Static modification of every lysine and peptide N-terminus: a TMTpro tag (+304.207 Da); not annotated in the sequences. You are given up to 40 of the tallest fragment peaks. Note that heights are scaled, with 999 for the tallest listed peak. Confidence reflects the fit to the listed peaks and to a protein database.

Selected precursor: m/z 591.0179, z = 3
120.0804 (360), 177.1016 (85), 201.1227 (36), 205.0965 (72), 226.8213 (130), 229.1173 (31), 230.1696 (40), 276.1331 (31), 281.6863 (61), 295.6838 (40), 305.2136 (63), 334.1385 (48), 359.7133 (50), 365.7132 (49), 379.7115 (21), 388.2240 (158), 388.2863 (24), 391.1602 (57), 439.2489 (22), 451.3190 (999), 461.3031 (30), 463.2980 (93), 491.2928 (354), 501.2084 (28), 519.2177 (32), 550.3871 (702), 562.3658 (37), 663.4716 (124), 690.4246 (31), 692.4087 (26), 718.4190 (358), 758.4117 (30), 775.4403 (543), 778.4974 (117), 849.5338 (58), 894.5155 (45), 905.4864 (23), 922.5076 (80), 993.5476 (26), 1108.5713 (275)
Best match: WVQGFADLVK (high, 99%)
Calculated mass: 1770.0325 Da
Mass error: -0.4 ppm
Matched intensity: 87%
Backbone bonds with an ion: 8 of 9
Taxon: Bdellovibrio bacteriovorus
Stretches of unproven order: V2-Q3
Peak identities: 120.0804: imm(F) | 177.1016: int(GF-28) | 201.1227: int(DL-28) | 205.0965: int(GF) | 229.1173: int(DL) | 276.1331: int(GFA) | 305.2136: tag ion | 334.1385: int(FAD) | 391.1602: int(GFAD) | 451.3190: y1 | 463.2980: a1 | 491.2928: b1 | 550.3871: y2 | 562.3658: a2 | 663.4716: y3 | 690.4246: a3 | 718.4190: b3 | 758.4117: b4-17 | 775.4403: b4 | 778.4974: y4 | 849.5338: y5 | 894.5155: a5 | 905.4864: b5-17 | 922.5076: b5 | 993.5476: b6 | 1108.5713: b7

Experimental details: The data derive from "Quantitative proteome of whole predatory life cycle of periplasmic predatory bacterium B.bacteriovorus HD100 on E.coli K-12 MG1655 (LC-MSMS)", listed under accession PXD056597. In terms of species, the sample is from Bdellovibrio bacteriovorus HD100. Sample conditions: strain: HD100 and K-12 MG1655; material: cell pellet; genotype: wild type; medium: Ca/HEPES buffer. Digested with trypsin. Which instrument? Orbitrap Fusion Lumos.